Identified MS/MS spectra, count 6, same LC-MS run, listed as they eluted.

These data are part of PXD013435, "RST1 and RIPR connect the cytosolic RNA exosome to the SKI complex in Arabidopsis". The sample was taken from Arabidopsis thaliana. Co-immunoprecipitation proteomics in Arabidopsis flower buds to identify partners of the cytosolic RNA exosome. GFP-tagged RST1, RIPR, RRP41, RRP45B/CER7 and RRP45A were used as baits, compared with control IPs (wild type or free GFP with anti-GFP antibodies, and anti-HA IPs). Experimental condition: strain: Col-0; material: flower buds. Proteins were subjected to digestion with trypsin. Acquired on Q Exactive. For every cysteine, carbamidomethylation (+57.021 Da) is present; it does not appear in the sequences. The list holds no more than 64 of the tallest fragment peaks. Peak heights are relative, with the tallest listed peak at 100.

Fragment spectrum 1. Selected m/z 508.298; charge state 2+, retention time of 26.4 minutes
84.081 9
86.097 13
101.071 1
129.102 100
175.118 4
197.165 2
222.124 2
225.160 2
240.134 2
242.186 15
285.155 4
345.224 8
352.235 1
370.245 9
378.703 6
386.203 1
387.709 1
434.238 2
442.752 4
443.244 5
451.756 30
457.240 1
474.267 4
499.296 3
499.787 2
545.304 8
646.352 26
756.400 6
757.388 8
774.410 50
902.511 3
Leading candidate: IKQTAEGLR
Posterior probability: 0.99
Could also be: -
Modified residues: none
Molecular formula: C43H78N14O14
Calculated mass: 1014.5822 Da
Bond coverage: 7 of 8
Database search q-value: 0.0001
Protein: Photosynthetic NDH subunit of lumenal location 2, chloroplastic (PNSL2, Q9XI73)
Identified fragments:
ion	m/z
y1 +R	175.118
y3 +GL	345.224
y4 +E	474.267
y5 +A	545.304
y6 +T	646.352
y7 +Q	774.410
y7^2	387.709
y8 +K	902.511
y8^2	451.756
b2 +IK	242.186
b3 +Q	370.245
y4-NH3	457.240
y7-H2O	756.400
y7-NH3	757.388
y7-H2O^2	378.703
y8-H2O^2	442.752
y8-NH3^2	443.244
b2-NH3	225.160
b3-H2O	352.235
p-H2O^2	499.296
p-NH3^2	499.787
immonium K-NH3	84.081
immonium L/I	86.097
immonium Q	101.071

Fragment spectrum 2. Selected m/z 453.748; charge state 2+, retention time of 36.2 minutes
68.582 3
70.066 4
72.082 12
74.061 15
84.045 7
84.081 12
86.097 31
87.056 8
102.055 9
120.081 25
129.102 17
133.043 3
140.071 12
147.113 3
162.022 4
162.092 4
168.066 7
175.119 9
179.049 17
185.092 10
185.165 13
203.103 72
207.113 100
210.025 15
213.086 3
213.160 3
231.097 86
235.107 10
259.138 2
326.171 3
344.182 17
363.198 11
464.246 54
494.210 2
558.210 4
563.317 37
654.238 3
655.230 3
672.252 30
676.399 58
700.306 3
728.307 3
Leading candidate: TELVTSTR
Posterior probability: 0.99
Could also be: -
Modified residues: none
Molecular formula: C37H67N11O15
Calculated mass: 905.4818 Da
Bond coverage: 5 of 7
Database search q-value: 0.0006
Identified fragments:
ion	m/z
y1 +R	175.119
y3 +ST	363.198
y4 +T	464.246
y5 +V	563.317
y6 +L	676.399
b2 +TE	231.097
b3 +L	344.182
y2-NH3	259.138
b2-H2O	213.086
b3-H2O	326.171
a1	74.061
a2	203.103
int LV-CO	185.165
int LV	213.160
immonium V	72.082
immonium E-H2O	84.045
immonium L/I	86.097
immonium E	102.055

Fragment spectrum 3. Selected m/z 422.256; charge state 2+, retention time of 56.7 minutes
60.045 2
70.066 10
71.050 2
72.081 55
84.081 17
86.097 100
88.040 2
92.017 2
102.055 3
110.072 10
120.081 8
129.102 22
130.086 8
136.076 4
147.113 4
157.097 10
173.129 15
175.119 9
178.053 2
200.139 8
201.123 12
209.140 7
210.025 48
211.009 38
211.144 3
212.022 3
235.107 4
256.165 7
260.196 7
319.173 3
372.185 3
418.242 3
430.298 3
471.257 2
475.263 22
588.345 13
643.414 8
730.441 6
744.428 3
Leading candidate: VGVIGVGSR
Posterior probability: 0.99
Could also be: -
Modified residues: none
Molecular formula: C36H66N12O11
Calculated mass: 842.4974 Da
Bond coverage: 6 of 8
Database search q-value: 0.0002
Identified fragments:
ion	m/z
y1 +R	175.119
y3 +GS	319.173
y4 +V	418.242
y5 +G	475.263
y6 +I	588.345
b2 +VG	157.097
b3 +V	256.165
a2	129.102
immonium S	60.045
immonium V	72.081
immonium L/I	86.097

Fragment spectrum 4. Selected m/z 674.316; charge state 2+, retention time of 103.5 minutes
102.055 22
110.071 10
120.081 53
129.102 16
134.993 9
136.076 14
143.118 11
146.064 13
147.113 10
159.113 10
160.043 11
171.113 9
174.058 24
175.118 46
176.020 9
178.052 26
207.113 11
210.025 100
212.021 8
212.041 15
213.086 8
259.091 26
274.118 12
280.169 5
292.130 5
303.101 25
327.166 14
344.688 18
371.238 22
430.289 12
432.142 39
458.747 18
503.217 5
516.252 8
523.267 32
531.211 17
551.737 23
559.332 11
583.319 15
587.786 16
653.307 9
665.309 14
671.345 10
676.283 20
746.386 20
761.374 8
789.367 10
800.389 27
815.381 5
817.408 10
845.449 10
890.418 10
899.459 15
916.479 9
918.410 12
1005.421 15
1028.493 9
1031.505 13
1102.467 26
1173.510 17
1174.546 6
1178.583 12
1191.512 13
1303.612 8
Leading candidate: (+42.01)-MEEVEEEVRR
Posterior probability: 0.99
Could also be: -
Modified residues: acetylation on the N-terminus
Molecular formula: C54H90N16O22S
Calculated mass: 1346.6136 Da
Bond coverage: 8 of 9
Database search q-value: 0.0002
Identified fragments:
ion	m/z
y1 +R	175.118
y3 +VR	430.289
y4 +E	559.332
y5^2 +E	344.688
y6 +E	817.408
y7 +V	916.479
y7^2	458.747
y8^2 +E	523.267
y9^2 +E	587.786
b1 +(+42.01)-M	174.058
b2 +E	303.101
b3 +E	432.142
b4 +V	531.211
b9	1173.510
y5-NH3	671.345
y6-NH3	800.389
y7-NH3	899.459
y8-NH3	1028.493
a1	146.064
a4	503.217
p-H2O^2	665.309
immonium E	102.055

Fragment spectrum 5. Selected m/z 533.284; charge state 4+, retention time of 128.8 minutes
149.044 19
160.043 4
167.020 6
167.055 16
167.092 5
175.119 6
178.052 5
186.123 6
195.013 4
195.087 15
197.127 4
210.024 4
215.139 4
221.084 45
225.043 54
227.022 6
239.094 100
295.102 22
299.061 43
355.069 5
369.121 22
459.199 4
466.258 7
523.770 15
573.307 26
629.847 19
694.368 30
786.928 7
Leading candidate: GHYTVGKEIVDLCLDRVR
Posterior probability: 0.99
Could also be: -
Modified residues: only the fixed ones
Molecular formula: C92H152N28O28S
Calculated mass: 2129.1052 Da
Bond coverage: 9 of 17
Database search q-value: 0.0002
Identified fragments:
ion	m/z
y1 +R	175.119
y7^2	466.258
y8^2 +D	523.770
y9^2 +V	573.307
y10^2 +I	629.847
y11^2 +E	694.368
y13^2 +GK	786.928
b2 +GH	195.087
b4 +YT	459.199
a2	167.092

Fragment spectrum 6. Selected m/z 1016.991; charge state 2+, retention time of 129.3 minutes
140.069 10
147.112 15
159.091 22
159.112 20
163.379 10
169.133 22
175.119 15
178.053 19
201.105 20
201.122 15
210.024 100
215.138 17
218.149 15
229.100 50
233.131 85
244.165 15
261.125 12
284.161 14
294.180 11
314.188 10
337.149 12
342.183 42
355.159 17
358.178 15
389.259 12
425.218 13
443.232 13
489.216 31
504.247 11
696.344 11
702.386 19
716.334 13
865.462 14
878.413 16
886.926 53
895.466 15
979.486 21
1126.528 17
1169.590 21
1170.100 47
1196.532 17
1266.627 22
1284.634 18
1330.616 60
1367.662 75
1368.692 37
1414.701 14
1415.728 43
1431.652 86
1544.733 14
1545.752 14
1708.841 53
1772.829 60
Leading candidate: M(+15.99)LPMITGFM(+15.99)NYGQQTLR
Posterior probability: 0.99
Could also be: -
Modified residues: oxidation on M1 and oxidation on M9
Molecular formula: C88H141N23O26S3
Calculated mass: 2031.9580 Da
Bond coverage: 10 of 16
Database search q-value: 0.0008
Protein: NAD(P)H-quinone oxidoreductase subunit I, chloroplastic (ndhI, P56755)
Identified fragments:
ion	m/z
y1 +R	175.119
y6	702.386
y7 +Y	865.462
y8 +N	979.486
y9 +M(+15.99)	1126.528
y11 +GF	1330.616
y12 +T	1431.652
y12^2	716.334
y13 +I	1544.733
y15 +PM	1772.829
y15^2	886.926
b2 +M(+15.99)L	261.125
b3 +P	358.178
b4 +M	489.216
y12-CH4SO	1367.662
y15-CH4SO	1708.841
y15-NH3^2	878.413
b3-CH4SO	294.180
b4-CH4SO	425.218
a2	233.131
int LPM	342.183
int PMIT	443.232